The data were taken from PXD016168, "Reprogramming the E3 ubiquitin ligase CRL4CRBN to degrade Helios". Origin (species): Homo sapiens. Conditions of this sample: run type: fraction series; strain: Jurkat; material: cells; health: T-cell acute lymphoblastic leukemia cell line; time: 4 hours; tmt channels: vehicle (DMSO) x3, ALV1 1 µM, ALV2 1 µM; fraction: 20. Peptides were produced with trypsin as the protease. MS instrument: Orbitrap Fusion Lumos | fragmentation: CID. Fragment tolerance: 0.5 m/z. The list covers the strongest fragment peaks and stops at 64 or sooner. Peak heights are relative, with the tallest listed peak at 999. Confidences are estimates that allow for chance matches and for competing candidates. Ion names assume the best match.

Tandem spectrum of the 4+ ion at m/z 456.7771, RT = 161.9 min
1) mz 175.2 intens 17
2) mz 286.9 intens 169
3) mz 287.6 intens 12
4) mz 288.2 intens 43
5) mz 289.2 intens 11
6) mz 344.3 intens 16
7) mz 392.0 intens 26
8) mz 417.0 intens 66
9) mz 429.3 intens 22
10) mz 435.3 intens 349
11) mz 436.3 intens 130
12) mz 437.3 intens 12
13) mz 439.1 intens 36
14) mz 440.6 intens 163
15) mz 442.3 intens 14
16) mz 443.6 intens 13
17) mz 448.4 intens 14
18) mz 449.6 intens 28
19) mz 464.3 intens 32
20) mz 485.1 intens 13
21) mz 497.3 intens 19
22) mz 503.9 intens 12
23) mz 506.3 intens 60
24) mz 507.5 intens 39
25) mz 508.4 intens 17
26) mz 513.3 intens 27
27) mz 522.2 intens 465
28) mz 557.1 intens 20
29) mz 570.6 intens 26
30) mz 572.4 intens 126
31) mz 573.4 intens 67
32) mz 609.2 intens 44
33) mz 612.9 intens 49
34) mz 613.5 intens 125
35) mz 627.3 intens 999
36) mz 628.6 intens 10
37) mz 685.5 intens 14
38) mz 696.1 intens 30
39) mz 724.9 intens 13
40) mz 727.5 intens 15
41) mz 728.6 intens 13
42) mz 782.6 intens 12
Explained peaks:
y2: 288.2
y3: 435.3
y4: 572.4
y4++: 286.9
y6++: 392.0
y11+++: 440.6
b2: 506.3
b5++: 417.0
b7++: 522.2
b8++: 570.6
b9++: 627.3
y3 isotope: 436.3
Suggested sequence: [TMT6plex]-FELGRPLPLHFLR [99%]
Formula: C85[13C]4H139N22[15N]O18
Theoretical neutral mass: 1823.0773 Da
Precursor error: +1.1 ppm
Bond coverage: 7 of 12
Protein's organism: Homo sapiens
Observed mass: 1823.079 Da
Residues the ladder does not order: F1-E2, L3-R5, P6-L7, L12-R13